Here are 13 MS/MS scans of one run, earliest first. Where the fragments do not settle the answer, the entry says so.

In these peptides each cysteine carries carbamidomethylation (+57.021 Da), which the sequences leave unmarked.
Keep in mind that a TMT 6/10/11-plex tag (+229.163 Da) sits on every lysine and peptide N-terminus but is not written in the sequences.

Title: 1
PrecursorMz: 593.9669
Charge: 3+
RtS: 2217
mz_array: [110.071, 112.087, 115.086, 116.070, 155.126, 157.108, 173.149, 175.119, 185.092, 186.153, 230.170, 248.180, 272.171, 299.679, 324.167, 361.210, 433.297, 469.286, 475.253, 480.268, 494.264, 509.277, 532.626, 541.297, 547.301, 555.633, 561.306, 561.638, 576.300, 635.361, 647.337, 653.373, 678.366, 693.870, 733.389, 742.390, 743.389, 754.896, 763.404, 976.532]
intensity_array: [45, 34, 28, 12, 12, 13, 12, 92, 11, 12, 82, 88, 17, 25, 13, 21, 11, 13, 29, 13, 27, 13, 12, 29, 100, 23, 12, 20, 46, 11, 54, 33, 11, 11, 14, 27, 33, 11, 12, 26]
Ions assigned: y1 +R = 175.119; b1 +M = 361.210; b2 +N = 475.253; b3 +T = 576.300; b4 +A = 647.337; b7²⁺ +PSR = 494.264; y1-H2O = 157.108; precursor-H3PO4³⁺ = 561.306; Imm-R-NH3 = 112.087; tag ion = 230.170; precursor-H3PO4³⁺ iso1 = 561.638
Possible sequences:
- MNTAPSRPSPT(+79.97)RR - 0.50
- MNTAPSRPS(+79.97)PTRR - 0.40
- MNTAPS(+79.97)RPSPTRR - 0.05
Localization is not certain.
From protein: Nuclear receptor coactivator 5 (NCOA5, Q9HCD5)
Measured neutral mass: 1778.879 Da

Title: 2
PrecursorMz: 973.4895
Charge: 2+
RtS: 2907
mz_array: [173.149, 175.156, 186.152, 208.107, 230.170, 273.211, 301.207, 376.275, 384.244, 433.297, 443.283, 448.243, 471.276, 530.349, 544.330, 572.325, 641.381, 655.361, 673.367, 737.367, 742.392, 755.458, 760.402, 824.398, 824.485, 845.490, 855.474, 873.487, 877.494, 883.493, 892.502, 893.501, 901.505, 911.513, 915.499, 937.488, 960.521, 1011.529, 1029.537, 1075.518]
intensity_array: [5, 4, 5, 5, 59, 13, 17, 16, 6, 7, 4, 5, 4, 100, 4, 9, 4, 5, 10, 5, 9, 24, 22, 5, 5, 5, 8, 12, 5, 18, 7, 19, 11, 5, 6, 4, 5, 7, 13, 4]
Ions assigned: y1 +K = 376.275; y2 +G = 433.297; y3 +P = 530.349; y5 +PQ = 755.458; b1 +A = 301.207; b2 +M(+15.99) = 448.243; b5 +STT = 737.367; b6 +S = 824.398; b7 +I = 937.488; y4-NH3 = 641.381; y6-H3PO4 = 824.485; y7-H3PO4 = 911.513; b2-CH4SO = 384.244; b3-CH4SO = 471.276; b4-CH4SO = 572.325; b5-CH4SO = 673.367; b6-CH4SO = 760.402; b7-CH4SO = 873.487; b8-CH4SO = 960.521; a1 = 273.211; tag ion = 230.170
Possible sequences:
- AM(+15.99)STTSISS(+79.97)PQPGK - 0.95
- AM(+15.99)STTSIS(+79.97)SPQPGK - 0.05
Localization is not certain.
From protein: Drebrin-like protein (DBNL, Q9UJU6)
Measured neutral mass: 1944.964 Da
Order taken from the database: S3-T5, S8-S9, P10-Q11

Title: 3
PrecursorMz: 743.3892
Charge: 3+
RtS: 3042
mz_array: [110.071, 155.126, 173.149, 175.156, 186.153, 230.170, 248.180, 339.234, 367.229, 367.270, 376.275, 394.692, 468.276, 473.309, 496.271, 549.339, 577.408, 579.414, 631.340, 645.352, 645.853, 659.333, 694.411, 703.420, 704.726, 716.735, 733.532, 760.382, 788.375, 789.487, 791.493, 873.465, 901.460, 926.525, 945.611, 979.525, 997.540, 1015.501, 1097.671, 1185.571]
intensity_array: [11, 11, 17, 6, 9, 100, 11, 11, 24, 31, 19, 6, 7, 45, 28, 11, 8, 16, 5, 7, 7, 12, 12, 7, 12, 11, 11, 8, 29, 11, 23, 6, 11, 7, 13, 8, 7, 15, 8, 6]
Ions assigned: y1 +K = 376.275; y2 +K = 733.532; y2²⁺ = 367.270; y4 +PD = 945.611; y4²⁺ = 473.309; b1 +H = 367.229; b2 +E = 496.271; b3 +Y = 659.333; b4 +E = 788.375; b4²⁺ = 394.692; b5 +L = 901.460; b6 +N = 1015.501; b8-H3PO4 = 1185.571; a1 = 339.234; a2 = 468.276; a3 = 631.340; a4 = 760.382; a5 = 873.465; Imm-H = 110.071; tag ion = 230.170
Possible sequences:
- HEYELNST(+79.97)PDKK - 0.95
- HEYELNS(+79.97)TPDKK - 0.05
Localization is not certain.
From protein: Protein TASOR (TASOR, Q9UK61)
Measured neutral mass: 2227.146 Da
Order taken from the database: S7-T8, P9-D10

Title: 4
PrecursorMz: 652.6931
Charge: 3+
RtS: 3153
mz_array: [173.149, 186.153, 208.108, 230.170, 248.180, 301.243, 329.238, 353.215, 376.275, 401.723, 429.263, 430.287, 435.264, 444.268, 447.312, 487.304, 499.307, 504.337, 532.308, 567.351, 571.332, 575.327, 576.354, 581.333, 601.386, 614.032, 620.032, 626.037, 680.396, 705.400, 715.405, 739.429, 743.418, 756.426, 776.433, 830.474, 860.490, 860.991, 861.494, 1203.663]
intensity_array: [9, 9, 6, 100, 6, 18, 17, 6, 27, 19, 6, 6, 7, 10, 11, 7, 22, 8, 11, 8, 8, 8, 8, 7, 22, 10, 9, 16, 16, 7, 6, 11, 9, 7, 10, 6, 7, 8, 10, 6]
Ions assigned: y1 +K = 376.275; y2 +A = 447.312; y3 +E = 576.354; y4 +E = 705.400; y5 +A = 776.433; y6²⁺ +K = 567.351; y8²⁺ +PE = 680.396; b1 +V = 329.238; b2 +T = 430.287; b3-H3PO4 = 499.307; a1 = 301.243; precursor-H3PO4³⁺ = 620.032; tag ion = 230.170
Possible sequences:
- VTS(+79.97)PEKAEEAK - 0.99
From protein: cAMP-regulated phosphoprotein 19 (ARPP19, P56211)
Measured neutral mass: 1955.057 Da
Order taken from the database: P4-E5

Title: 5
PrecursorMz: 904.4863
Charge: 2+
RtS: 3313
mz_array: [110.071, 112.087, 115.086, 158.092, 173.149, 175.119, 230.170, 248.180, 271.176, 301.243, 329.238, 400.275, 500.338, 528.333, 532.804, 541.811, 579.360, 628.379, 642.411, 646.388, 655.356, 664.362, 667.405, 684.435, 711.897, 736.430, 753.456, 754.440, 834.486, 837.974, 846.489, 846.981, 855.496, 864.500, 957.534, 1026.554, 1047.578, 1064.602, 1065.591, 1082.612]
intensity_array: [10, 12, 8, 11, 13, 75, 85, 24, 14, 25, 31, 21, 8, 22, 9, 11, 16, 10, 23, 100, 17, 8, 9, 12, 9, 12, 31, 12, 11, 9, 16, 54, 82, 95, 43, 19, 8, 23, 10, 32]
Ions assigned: y1 +R = 175.119; y6 = 646.388; y9 +PVD = 957.534; b1 +V = 329.238; b2 +A = 400.275; b3 +Q = 528.333; b4 +R = 684.435; y1-NH3 = 158.092; y2-NH3 = 271.176; y6-H2O = 628.379; y10-H3PO4 = 1026.554; b4-NH3 = 667.405; b5-H3PO4 = 753.456; b8-H3PO4 = 1064.602; b8-H3PO4²⁺ = 532.804; b11-H3PO4²⁺ = 655.356; b12-H3PO4²⁺ = 711.897; a1 = 301.243; a3 = 500.338; precursor-H3PO4²⁺ = 855.496; Imm-R-NH3 = 112.087; tag ion = 230.170
Possible sequences:
- VAQRS(+79.97)PVDSGTILR - 0.98
From protein: Centromere protein F (CENPF, P49454)
Measured neutral mass: 1806.958 Da
Order taken from the database: P6-D8, S9-L13

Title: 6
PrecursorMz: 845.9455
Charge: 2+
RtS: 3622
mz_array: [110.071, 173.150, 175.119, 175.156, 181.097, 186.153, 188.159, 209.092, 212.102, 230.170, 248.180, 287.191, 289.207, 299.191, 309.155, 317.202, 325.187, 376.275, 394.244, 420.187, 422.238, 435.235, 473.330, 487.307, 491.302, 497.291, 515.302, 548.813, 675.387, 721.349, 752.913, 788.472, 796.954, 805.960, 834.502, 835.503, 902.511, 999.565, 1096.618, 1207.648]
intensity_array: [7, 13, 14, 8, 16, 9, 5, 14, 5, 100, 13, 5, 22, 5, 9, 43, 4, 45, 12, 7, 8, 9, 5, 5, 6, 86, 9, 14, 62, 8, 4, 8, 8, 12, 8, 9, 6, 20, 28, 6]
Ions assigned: y1 +K = 376.275; y2 +D = 491.302; y4 +PS = 675.387; y5 +L = 788.472; y6 +N = 902.511; y7 +P = 999.565; y8 +P = 1096.618; y8²⁺ = 548.813; b1 +S = 317.202; b3-H3PO4 = 497.291; a1 = 289.207; precursor-H3PO4²⁺ = 796.954; internal PN = 212.102; internal PPN = 309.155; internal PNL = 325.187; internal PPNL = 422.238; tag ion = 230.170
Possible sequences:
- SPT(+79.97)PPNLPSDK - 0.98
From protein: Rho GTPase-activating protein 32 (ARHGAP32, A7KAX9)
Measured neutral mass: 1689.876 Da
Order taken from the database: P2-T3, P8-S9

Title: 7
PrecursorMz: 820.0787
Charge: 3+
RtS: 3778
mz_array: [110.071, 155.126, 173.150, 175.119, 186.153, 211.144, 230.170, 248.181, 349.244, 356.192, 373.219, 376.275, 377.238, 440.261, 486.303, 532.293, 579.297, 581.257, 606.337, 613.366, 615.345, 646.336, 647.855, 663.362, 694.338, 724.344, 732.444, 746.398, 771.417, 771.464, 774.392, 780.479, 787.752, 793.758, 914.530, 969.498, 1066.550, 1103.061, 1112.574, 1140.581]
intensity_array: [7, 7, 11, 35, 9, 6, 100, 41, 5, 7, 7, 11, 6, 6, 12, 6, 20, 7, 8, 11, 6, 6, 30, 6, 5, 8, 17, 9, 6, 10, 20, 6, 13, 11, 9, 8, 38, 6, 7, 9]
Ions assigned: y1 +R = 175.119; y3 +PT = 373.219; y4 +L = 486.303; y5 +E = 615.345; y8 +PQE = 969.498; y9 +P = 1066.550; b1 +F = 377.238; b3 +SD = 579.297; b7²⁺ = 606.337; y3-NH3 = 356.192; b8-H3PO4²⁺ = 647.855; a1 = 349.244; internal PPQEE = 581.257; internal PPQEEL = 694.338; tag ion = 230.170
Possible sequences:
- FSDSTSKT(+79.97)PPQEELPTR - 0.90
From protein: DNA endonuclease RBBP8 (RBBP8, Q99708)
Measured neutral mass: 2457.214 Da
Order taken from the database: S2-D3, S4-K7, P10-E12, P15-T16

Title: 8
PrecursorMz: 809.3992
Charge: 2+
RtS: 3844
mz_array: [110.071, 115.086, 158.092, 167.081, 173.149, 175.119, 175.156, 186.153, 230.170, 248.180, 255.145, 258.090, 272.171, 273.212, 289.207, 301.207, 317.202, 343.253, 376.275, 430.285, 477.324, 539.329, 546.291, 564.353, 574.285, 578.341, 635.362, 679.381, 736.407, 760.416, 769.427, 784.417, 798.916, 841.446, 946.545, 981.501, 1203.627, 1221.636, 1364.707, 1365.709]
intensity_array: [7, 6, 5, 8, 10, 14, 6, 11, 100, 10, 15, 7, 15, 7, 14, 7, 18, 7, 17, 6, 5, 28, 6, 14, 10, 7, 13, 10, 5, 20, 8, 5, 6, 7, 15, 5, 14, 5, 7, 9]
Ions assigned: y1 +R = 175.119; y2 +P = 272.171; y5 +PGL = 539.329; b1 +S = 317.202; b3 +PC = 574.285; b5 +PL = 784.417; b6 +G = 841.446; y1-NH3 = 158.092; y2-NH3 = 255.145; y7-H3PO4 = 679.381; y8-H3PO4 = 736.407; y10-H3PO4 = 946.545; y12-H3PO4 = 1203.627; b8-H3PO4 = 981.501; a1 = 289.207; a3 = 546.291; precursor-H3PO4²⁺ = 760.416; internal PC = 258.090; tag ion = 230.170
Possible sequences:
- SPCPLGAS(+79.97)PGLPR - 0.90
From protein: Immunoglobulin superfamily DCC subclass member 4 (IGDCC4, Q8TDY8)
Measured neutral mass: 1616.784 Da
Order taken from the database: P2-C3, P4-L5, A7-S8, P9-L11

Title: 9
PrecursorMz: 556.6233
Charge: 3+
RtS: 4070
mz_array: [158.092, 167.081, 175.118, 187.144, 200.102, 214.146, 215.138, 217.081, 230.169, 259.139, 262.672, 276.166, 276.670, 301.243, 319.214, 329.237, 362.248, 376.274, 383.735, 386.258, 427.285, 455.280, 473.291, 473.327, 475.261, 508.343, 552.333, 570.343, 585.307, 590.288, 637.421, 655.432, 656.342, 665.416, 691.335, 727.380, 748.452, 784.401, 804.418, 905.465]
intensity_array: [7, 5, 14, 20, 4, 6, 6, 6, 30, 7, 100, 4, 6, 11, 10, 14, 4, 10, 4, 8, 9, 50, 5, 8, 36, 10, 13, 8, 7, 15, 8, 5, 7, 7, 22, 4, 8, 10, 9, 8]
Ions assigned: y1 +R = 175.118; y2 +T = 276.166; y4 +AQ = 475.261; y5 +D = 590.288; y6 +T = 691.335; y7 +L = 804.418; y8 +T = 905.465; b1 +V = 329.237; b2 +G = 386.258; y1-NH3 = 158.092; y2-NH3 = 259.139; b3-H3PO4 = 455.280; b4-H3PO4 = 552.333; b5-H3PO4 = 665.416; a1 = 301.243; internal LT-CO = 187.144; internal AQ = 200.102; internal LT = 215.138; internal TD = 217.081; tag ion = 230.169
Possible sequences:
- VGS(+79.97)PLTLTDAQTR - 0.98
From protein: Plakophilin-4 (PKP4, Q99569)
Measured neutral mass: 1666.848 Da
Order taken from the database: S3-L5, A10-Q11

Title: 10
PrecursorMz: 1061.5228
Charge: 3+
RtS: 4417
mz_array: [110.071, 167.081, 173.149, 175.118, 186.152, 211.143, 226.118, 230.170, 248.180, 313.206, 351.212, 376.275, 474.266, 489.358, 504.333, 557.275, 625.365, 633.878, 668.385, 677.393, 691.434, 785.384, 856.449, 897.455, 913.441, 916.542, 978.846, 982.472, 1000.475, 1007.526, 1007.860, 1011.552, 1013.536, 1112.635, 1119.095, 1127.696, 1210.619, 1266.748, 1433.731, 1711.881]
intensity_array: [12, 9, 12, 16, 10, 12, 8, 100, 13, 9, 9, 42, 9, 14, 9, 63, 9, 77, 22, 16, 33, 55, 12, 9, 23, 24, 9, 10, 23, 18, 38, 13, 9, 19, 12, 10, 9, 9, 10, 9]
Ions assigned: y1 +K = 376.275; y4 +PAF = 691.434; y6 +PQ = 916.542; y9 +PPR = 1266.748; y9²⁺ = 633.878; y9-NH3²⁺ = 625.365; y10-H3PO4²⁺ = 668.385; y14-H3PO4 = 1711.881; y14-H3PO4²⁺ = 856.449; b3-CH4SO = 557.275; b5-CH4SO = 785.384; b6-CH4SO = 913.441; b7-CH4SO = 1000.475; b9-CH4SO = 1210.619; internal PPR = 351.212; tag ion = 230.170
Possible sequences:
- M(+15.99)EDLDQSPLVSSSDS(+79.97)PPRPQPAFK - 0.55
- M(+15.99)EDLDQSPLVSS(+79.97)SDSPPRPQPAFK - 0.10
- M(+15.99)EDLDQS(+79.97)PLVSSSDSPPRPQPAFK - 0.10
- M(+15.99)EDLDQSPLVSSS(+79.97)DSPPRPQPAFK - 0.05
Localization is not certain.
Measured neutral mass: 3181.547 Da

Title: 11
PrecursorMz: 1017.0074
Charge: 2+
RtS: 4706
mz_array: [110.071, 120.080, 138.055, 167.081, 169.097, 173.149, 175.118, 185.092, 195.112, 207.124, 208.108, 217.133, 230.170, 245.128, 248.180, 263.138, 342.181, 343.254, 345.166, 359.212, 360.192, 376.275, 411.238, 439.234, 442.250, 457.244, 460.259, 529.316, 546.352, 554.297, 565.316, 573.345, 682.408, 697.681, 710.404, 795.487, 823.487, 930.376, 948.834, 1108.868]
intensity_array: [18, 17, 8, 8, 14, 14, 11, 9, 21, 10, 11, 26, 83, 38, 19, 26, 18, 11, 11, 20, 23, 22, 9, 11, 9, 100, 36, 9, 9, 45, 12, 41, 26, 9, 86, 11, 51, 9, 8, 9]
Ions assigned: y2 +FP = 263.138; y3 +P = 360.192; y4 +P = 457.244; y5 +P = 554.297; b1 +E = 359.212; b2 +T = 460.259; b3 +I = 573.345; b4 +H = 710.404; b5 +L = 823.487; y2-H2O = 245.128; y3-H2O = 342.181; y4-H2O = 439.234; b2-H2O = 442.250; a4 = 682.408; a5 = 795.487; internal PA = 169.097; internal PP = 195.112; Imm-H = 110.071; Imm-F = 120.080; tag ion = 230.170
Possible sequences:
- ETIHLPASS(+79.97)PHPPPFP - 0.80
- ETIHLPAS(+79.97)SPHPPPFP - 0.20
Localization is not certain.
From protein: Isoform 3 of Guanine deaminase (GDA, Q9Y2T3-3)
Measured neutral mass: 2032.000 Da

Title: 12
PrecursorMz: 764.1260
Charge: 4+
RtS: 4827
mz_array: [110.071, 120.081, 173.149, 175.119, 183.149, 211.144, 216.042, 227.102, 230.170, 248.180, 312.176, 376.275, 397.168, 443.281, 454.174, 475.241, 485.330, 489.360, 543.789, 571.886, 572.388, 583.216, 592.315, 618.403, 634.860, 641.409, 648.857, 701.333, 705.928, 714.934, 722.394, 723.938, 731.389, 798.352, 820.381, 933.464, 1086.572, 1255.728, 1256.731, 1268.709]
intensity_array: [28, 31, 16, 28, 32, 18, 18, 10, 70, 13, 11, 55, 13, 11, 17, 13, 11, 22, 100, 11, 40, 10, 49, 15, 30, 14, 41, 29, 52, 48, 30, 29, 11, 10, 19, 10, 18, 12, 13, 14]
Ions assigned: y1 +R = 175.119; y2 +H = 312.176; y3 +Y = 475.241; y5 +PE = 701.333; b7 = 1086.572; b7²⁺ = 543.789; b8²⁺ +P = 592.315; b9²⁺ +L = 648.857; b10²⁺ +F = 722.394; y6-NH3 = 798.352; internal PIY(+79.97) = 454.174; internal PIY(+79.97)E = 583.216; Imm-H = 110.071; Imm-F = 120.081; Imm-Y(ph) = 216.042; tag ion = 230.170
Possible sequences:
- LRSEQENPLFPIY(+79.97)ENVNPEYHR - 0.90
From protein: Receptor-type tyrosine-protein phosphatase beta (PTPRB, P23467)
Measured neutral mass: 3052.475 Da
Order taken from the database: L1-N7, P11-N17, P18-E19

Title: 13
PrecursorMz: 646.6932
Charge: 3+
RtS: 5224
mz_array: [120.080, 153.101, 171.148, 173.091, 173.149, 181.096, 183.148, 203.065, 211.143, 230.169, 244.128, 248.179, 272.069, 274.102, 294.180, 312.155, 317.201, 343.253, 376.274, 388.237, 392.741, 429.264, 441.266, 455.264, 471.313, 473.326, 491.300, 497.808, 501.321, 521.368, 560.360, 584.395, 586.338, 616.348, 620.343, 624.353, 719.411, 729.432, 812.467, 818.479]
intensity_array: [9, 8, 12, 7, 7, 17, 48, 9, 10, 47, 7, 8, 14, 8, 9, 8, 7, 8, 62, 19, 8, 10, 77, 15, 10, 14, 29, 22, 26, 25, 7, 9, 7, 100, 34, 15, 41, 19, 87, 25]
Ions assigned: y1 +K = 376.274; y2 +D = 491.300; y3 +E = 620.343; y4 +V = 719.411; y5 +V = 818.479; b1 +S = 317.201; b2 +A = 388.237; b3 +I = 501.321; b4 +D = 616.348; b5 +L = 729.432; b6-H3PO4 = 812.467; a3 = 473.326; internal PI-CO = 183.148; internal PI = 211.143; internal IVVE = 441.266; tag ion = 230.169
Possible sequences:
- SAIDLT(+79.97)PIVVEDK - 0.99
From protein: Chromodomain-helicase-DNA-binding protein 4 (CHD4, Q14839)
Measured neutral mass: 1937.058 Da
Order taken from the database: T6-I8

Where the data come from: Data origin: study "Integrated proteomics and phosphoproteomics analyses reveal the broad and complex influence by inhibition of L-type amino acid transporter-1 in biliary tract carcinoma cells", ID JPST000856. The analysed material came from Homo sapiens. The sample: strain: HuCCT1; material: biliary tract cancer cells; extract: IMAC phosphopeptide enrichment. Peptides were generated by digestion with trypsin. These spectra were measured on Q Exactive.